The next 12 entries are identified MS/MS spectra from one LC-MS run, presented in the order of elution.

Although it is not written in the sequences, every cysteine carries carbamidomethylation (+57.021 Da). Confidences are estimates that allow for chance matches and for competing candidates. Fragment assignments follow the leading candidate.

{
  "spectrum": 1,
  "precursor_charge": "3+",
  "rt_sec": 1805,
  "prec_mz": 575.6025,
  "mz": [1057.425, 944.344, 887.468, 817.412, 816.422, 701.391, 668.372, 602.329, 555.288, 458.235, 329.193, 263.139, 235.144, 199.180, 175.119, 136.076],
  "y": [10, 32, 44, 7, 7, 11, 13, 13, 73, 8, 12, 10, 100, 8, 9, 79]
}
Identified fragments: 175.12 (y1 +R) | 329.19 (y3 +GP) | 458.24 (y4 +E) | 555.29 (y5 +P) | 668.37 (y6 +L) | 944.34 (b8) | 1057.43 (b9 +L)
Possible sequences:
1. M[Oxidation]QHATDDELLPEGPR: 90%
Elemental formula: C71H113N21O27S | Theoretical neutral mass: 1723.7835 Da

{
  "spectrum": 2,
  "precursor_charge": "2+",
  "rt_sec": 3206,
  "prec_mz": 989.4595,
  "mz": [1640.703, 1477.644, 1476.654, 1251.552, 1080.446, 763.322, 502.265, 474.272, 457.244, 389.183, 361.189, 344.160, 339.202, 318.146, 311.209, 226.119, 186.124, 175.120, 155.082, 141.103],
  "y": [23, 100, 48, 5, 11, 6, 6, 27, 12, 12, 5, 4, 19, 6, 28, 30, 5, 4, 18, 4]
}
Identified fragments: 175.12 (y1 +R) | 763.32 (y6) | 1080.45 (y9 +TTD) | 1476.65 (y13) | 155.08 (b2 +GP) | 226.12 (b3 +A) | 339.20 (b4 +L) | 502.27 (b5 +Y) | 311.21 (a4) | 474.27 (a5)
Possible sequences:
1. GPALYPEGITTDESQEDR: 90%
Elemental formula: C83H128N22O34 | Theoretical neutral mass: 1976.8963 Da

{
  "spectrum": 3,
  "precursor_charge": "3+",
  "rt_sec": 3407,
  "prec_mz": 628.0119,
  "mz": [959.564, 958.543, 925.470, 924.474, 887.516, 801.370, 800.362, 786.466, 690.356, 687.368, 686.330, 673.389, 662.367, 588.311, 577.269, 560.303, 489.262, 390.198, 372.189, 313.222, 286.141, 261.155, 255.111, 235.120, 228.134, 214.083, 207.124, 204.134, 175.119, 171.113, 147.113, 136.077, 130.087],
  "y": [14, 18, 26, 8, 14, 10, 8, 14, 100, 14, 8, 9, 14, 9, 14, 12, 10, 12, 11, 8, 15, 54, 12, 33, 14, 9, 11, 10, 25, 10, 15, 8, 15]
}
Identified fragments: 147.11 (y1 +K) | 204.13 (y2 +G) | 261.16 (y3 +G) | 390.20 (y4 +E) | 489.26 (y5 +V) | 560.30 (y6 +A) | 673.39 (y7 +I) | 786.47 (y8 +L) | 887.52 (y9 +T) | 958.54 (y10 +A) | 577.27 (b5) | 690.36 (b6 +I) | 924.47 (b8 +PH) | 130.09 (y1-17) | 372.19 (y4-18) | 255.11 (b2-17) | 171.11 (int. AV) | 207.12 (int. PH-28) | 235.12 (int. PH) | 286.14 (int. VEG)
Possible sequences:
1. DRFASIPHATLIAVEGGK: 99%
Elemental formula: C84H136N24O25 | Theoretical neutral mass: 1881.0108 Da

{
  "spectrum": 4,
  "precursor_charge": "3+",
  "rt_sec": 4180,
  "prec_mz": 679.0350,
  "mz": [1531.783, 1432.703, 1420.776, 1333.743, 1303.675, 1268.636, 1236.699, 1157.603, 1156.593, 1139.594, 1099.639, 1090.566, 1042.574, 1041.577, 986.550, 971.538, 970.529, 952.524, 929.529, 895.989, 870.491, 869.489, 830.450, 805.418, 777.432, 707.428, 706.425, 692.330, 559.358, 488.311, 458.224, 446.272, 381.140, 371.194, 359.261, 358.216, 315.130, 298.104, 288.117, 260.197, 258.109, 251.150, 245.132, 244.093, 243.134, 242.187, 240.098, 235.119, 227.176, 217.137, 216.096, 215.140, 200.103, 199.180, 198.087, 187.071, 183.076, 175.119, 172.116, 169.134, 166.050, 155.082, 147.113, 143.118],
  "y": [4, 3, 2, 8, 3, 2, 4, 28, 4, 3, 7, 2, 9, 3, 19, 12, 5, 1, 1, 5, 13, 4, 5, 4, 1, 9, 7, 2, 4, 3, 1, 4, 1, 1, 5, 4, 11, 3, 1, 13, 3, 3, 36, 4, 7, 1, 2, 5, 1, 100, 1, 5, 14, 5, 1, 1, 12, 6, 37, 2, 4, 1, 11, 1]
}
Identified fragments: 147.11 (y1 +K) | 260.20 (y2 +L) | 359.26 (y3 +V) | 488.31 (y4 +E) | 830.45 (y7 +ENV) | 929.53 (y8 +V) | 986.55 (y9 +G) | 1099.64 (y10 +L) | 1236.70 (y11 +H) | 1333.74 (y12 +P) | 1420.78 (y13 +S) | 895.99 (y16^2 +LEQ) | 952.52 (y17^2 +L) | 245.13 (b2 +ML) | 358.22 (b3 +L) | 242.19 (y2-18) | 217.14 (a2) | 198.09 (int. QS-18) | 199.18 (int. LL-28) | 215.14 (int. LE-28) | 216.10 (int. QS) | 227.18 (int. LL) | 235.12 (int. PH) | 240.10 (int. EQ-18) | 243.13 (int. LE) | 244.09 (int. EN) | 251.15 (int. HL) | 258.11 (int. EQ) | 371.19 (int. LEQ) | 458.22 (int. LEQS)
Possible sequences:
1. MLLEQSPHLGVENVEVLK: 99%
Elemental formula: C90H151N23O28S | Theoretical neutral mass: 2034.0820 Da
Further peaks fit a co-eluting peptide: AQDATYFLTAVR [z=2] - 175.12 (y1) | 200.10 (b2) | 315.13 (b3) | 446.27 (y4) | 559.36 (y5) | 706.43 (y6) | 869.49 (y7) | 970.53 (y8) | 1041.58 (y9) | 1156.59 (y10)

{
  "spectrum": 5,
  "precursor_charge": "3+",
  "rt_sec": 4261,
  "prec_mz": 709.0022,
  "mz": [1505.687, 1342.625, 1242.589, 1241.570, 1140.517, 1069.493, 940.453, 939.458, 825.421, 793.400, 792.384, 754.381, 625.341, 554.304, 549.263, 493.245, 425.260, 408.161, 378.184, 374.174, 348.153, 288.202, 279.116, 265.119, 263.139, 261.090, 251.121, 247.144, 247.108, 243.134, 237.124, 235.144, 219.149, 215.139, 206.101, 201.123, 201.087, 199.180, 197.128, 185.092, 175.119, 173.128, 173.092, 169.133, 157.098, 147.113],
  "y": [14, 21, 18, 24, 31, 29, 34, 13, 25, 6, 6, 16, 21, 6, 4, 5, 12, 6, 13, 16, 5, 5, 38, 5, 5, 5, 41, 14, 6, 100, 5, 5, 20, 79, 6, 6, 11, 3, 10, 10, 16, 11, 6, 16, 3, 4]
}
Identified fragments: 175.12 (y1 +R) | 288.20 (y2 +L) | 425.26 (y3 +H) | 554.30 (y4 +E) | 625.34 (y5 +A) | 754.38 (y6 +E) | 825.42 (y7 +A) | 940.45 (y8 +D) | 1069.49 (y9 +E) | 1140.52 (y10 +A) | 1241.57 (y11 +T) | 1342.63 (y12 +T) | 1505.69 (y13 +Y) | 243.13 (b2 +LE) | 374.17 (b3 +M) | 215.14 (a2) | 173.09 (int. TA) | 201.09 (int. AE) | 219.15 (int. FV-28) | 235.14 (int. VY-28) | 237.12 (int. YT-28) | 247.11 (int. YT-18) | 247.14 (int. FV) | 251.12 (int. MF-28) | 261.09 (int. EM) | 263.14 (int. VY) | 265.12 (int. YT) | 279.12 (int. MF) | 378.18 (int. MFV) | 408.16 (int. EMF)
Possible sequences:
1. LEMFVYTTAEDAEAEHLR: 99%
Elemental formula: C93H141N23O32S | Theoretical neutral mass: 2123.9834 Da

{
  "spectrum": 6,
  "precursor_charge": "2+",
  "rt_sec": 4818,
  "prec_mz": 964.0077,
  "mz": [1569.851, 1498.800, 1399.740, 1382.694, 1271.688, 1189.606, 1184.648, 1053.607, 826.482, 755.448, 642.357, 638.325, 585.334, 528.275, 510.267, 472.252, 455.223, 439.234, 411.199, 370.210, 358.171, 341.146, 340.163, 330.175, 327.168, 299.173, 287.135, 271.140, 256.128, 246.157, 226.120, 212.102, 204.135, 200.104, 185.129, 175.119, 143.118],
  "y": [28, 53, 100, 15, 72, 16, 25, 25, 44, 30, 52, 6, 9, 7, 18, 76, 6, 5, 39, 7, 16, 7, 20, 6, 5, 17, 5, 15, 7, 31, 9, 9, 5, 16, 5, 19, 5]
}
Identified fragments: 175.12 (y1 +R) | 246.16 (y2 +A) | 472.25 (y4 +PE) | 585.33 (y5 +L) | 642.36 (y6 +G) | 755.45 (y7 +L) | 826.48 (y8 +A) | 1053.61 (y10 +NI) | 1184.65 (y11 +M) | 1271.69 (y12 +S) | 1399.74 (y13 +Q) | 1498.80 (y14 +V) | 1569.85 (y15 +A) | 287.14 (b4) | 358.17 (b5 +A) | 528.28 (b7 +AV) | 455.22 (y4-17) | 1382.69 (y13-17) | 212.10 (b3-18) | 340.16 (b5-18) | 411.20 (b6-18) | 510.27 (b7-18) | 638.33 (b8-18) | 330.18 (a5) | 185.13 (int. IA) | 200.10 (int. AGA) | 271.14 (int. AGAA) | 299.17 (int. AVQ) | 370.21 (int. AAVQ)
Possible sequences:
1. GTAGAAVQSMNIALGLPEAR: 99%
Elemental formula: C81H139N25O27S | Theoretical neutral mass: 1925.9993 Da

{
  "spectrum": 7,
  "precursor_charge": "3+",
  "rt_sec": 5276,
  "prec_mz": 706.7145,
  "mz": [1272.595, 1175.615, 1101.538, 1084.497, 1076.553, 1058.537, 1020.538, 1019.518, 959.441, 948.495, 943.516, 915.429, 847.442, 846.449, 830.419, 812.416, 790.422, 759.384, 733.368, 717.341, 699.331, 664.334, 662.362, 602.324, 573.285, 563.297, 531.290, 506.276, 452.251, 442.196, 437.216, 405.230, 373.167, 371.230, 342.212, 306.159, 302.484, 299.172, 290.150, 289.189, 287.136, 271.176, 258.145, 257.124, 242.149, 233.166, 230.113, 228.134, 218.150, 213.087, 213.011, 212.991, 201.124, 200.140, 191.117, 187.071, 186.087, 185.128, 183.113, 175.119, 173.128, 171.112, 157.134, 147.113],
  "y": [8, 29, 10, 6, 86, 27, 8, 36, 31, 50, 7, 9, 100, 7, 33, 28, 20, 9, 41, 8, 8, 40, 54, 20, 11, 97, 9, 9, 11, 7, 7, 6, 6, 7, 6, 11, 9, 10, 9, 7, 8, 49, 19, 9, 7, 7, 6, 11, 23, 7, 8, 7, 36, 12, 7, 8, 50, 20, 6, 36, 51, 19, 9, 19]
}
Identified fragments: 175.12 (y1 +R) | 306.16 (y2 +M) | 405.23 (y3 +V) | 506.28 (y4 +T) | 563.30 (y5 +G) | 662.36 (y6 +V) | 790.42 (y7 +Q) | 847.44 (y8 +G) | 948.50 (y9 +T) | 1019.52 (y10 +A) | 1076.55 (y11 +G) | 1175.62 (y12 +V) | 201.12 (b2 +IS) | 573.29 (b6) | 759.38 (b8 +SV) | 830.42 (b9 +A) | 943.52 (b10 +I) | 1058.54 (y11-18) | 183.11 (b2-18) | 442.20 (b5-18) | 812.42 (b9-18) | 173.13 (a2) | 157.13 (int. AI-28) | 171.11 (int. GL) | 185.13 (int. AI) | 186.09 (int. GQ) | 200.14 (int. QV-28) | 228.13 (int. QV) | 230.11 (int. GAT) | 258.15 (int. SGL) | 287.14 (int. TGQ) | 371.23 (int. LSVA)
Possible sequences:
1. ISDSGLSVAIVGATGQVGTVMR: 99%
Elemental formula: C89H156N26O31S | Theoretical neutral mass: 2117.1151 Da

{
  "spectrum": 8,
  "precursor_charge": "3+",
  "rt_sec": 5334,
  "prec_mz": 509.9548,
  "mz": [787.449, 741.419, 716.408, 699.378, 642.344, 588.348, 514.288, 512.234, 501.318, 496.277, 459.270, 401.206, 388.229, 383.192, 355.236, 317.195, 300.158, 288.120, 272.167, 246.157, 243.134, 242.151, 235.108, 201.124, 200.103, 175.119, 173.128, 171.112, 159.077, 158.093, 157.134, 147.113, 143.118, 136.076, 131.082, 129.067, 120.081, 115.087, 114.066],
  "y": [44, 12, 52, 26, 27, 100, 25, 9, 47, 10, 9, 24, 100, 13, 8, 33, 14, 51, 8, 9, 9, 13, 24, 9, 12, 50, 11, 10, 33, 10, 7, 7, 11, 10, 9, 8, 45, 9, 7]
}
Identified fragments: 175.12 (y1 +R) | 246.16 (y2 +A) | 317.20 (y3 +A) | 388.23 (y4 +A) | 501.32 (y5 +L) | 588.35 (y6 +S) | 716.41 (y7 +Q) | 787.45 (y8 +A) | 159.08 (b2 +TG) | 288.12 (b3 +E) | 401.21 (b4 +L) | 514.29 (b5 +L) | 642.34 (b6 +Q) | 741.42 (b7 +V) | 158.09 (y1-17) | 699.38 (y7-17) | 383.19 (b4-18) | 496.28 (b5-18) | 131.08 (a2) | 143.12 (int. VA-28) | 171.11 (int. VA) | 173.13 (int. SL-28) | 200.10 (int. AQ) | 201.12 (int. SL) | 242.15 (int. LQ) | 243.13 (int. EL) | 300.16 (int. GEL) | 355.24 (int. LLQ)
Possible sequences:
1. TGELLQVAQSLAAAR: 99%
Elemental formula: C65H114N20O22 | Theoretical neutral mass: 1526.8417 Da

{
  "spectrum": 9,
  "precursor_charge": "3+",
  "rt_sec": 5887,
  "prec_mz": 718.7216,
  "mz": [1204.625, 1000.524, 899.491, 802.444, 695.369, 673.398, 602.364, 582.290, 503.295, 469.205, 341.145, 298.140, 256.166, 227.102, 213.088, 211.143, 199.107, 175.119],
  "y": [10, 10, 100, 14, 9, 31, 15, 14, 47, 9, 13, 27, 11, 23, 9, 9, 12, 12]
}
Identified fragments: 175.12 (y1 +R) | 503.30 (y5) | 602.36 (y6 +V) | 673.40 (y7 +A) | 802.44 (y8 +E) | 899.49 (y9 +P) | 1204.63 (y12 +GFT) | 256.17 (b3 +AAL) | 199.11 (int. TP) | 211.14 (int. LP) | 213.09 (int. PD) | 227.10 (int. PE) | 298.14 (int. PEA) | 341.15 (int. PDGA) | 469.21 (int. PDGAQ) | 582.29 (int. PDGAQL)
Possible sequences:
1. AALPDGAQLLGFTPEAVGTAVR: 90%
Elemental formula: C96H156N26O30 | Theoretical neutral mass: 2153.1481 Da

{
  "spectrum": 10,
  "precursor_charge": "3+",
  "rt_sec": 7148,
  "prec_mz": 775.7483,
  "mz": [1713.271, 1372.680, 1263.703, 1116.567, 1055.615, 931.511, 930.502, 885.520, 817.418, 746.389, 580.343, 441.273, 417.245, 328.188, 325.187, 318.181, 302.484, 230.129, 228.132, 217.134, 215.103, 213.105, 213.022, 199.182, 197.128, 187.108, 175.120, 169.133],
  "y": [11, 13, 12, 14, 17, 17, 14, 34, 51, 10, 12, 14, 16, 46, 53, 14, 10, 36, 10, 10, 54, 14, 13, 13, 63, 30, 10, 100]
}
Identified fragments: 175.12 (y1 +R) | 746.39 (y6) | 817.42 (y7 +A) | 930.50 (y8 +L) | 1116.57 (y9 +W) | 1372.68 (y13) | 215.10 (b2 +DV) | 328.19 (b3 +I) | 441.27 (b4 +I) | 187.11 (a2)
Possible sequences:
1. DVIILNDAVGGAAWLANESLQR: 90%
Elemental formula: C102H165N29O33 | Theoretical neutral mass: 2324.2125 Da

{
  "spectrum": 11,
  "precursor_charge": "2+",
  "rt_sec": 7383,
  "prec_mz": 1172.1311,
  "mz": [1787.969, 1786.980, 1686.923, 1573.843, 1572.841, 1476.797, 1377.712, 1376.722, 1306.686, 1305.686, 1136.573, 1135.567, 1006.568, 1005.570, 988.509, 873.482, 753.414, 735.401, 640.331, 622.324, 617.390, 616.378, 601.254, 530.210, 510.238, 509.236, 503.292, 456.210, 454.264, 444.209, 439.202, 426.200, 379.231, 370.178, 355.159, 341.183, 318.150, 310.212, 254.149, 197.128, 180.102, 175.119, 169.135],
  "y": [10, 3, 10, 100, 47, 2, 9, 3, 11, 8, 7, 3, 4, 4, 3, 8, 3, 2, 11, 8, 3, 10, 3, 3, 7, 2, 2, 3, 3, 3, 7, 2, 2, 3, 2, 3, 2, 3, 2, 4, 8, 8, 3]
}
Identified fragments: 175.12 (y1 +R) | 503.29 (y5) | 616.38 (y6 +I) | 873.48 (y9 +AAD) | 988.51 (y10 +D) | 1135.57 (y11 +F) | 1305.69 (y13 +GI) | 1376.72 (y14 +A) | 1572.84 (y16 +PV) | 1786.98 (y18 +TL) | 444.21 (b5) | 426.20 (b5-18) | 640.33 (b7-18) | 753.41 (b8-18) | 310.21 (int. LPV) | 1306.69 (y13 iso1)
Possible sequences:
1. LADGSLTLPVAGIFDAADISAAVR: 90%
Elemental formula: C104H171N27O34 | Theoretical neutral mass: 2342.2482 Da

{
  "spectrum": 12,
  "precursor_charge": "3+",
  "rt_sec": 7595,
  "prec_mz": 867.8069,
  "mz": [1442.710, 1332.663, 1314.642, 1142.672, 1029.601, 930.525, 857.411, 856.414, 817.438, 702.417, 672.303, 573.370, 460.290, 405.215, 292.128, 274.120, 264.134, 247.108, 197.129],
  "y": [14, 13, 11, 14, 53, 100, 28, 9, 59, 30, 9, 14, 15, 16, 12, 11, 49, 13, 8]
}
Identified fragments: 460.29 (y4) | 573.37 (y5 +L) | 702.42 (y6 +E) | 817.44 (y7 +D) | 930.53 (y8 +L) | 1029.60 (y9 +V) | 1142.67 (y10 +L) | 292.13 (b2 +QY) | 405.22 (b3 +L) | 274.12 (b2-18) | 1314.64 (b12-17) | 1442.71 (b13-17) | 264.13 (a2)
Possible sequences:
1. QYLALGDRDDLAQLVLDELALTR: 90%
Elemental formula: C114H189N31O38 | Theoretical neutral mass: 2600.3810 Da

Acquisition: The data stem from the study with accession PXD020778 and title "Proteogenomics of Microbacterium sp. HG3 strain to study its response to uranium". Sampled organism(s): Microbacterium sp. Conditions of this sample: strain: HG3. The proteins had been digested by trypsin. Instrument of acquisition: Q Exactive HF.